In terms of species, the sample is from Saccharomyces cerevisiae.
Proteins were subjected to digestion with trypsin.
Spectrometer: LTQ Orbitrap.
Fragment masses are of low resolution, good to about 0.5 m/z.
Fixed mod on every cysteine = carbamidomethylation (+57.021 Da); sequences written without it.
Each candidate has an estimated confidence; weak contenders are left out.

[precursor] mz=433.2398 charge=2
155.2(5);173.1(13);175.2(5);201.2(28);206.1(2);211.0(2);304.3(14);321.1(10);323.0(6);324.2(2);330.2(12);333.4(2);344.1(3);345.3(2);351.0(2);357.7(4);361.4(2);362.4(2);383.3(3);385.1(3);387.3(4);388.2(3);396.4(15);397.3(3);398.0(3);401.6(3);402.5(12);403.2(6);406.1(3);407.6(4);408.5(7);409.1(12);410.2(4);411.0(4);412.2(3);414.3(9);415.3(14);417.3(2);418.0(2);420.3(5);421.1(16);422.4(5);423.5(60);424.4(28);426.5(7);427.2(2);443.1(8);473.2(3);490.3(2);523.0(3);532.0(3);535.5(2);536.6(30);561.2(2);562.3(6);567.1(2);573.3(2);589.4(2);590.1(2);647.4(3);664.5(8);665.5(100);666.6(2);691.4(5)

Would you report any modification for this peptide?
Yes. Present: a heavy SILAC label on R7.

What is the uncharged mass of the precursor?
It comes to 864.465 Da, via (m/z − 1.00728) × 2.

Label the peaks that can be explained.
y3 +LER(+6) = 423.5, y4 +I = 536.6, y5 +E = 665.5, b2 +AE = 201.2, b3 +E = 330.2, b4 +I = 443.1, y5-18 = 647.4, a2 = 173.1, a4 = 415.3, y5 M+1 = 666.6

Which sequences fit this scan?
AEEILER(+6)
Chance of being right: 0.90

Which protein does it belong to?
Large ribosomal subunit protein uL5A (RPL11A, P0C0W9), residues 76 to 82 (shared; other genes: 1).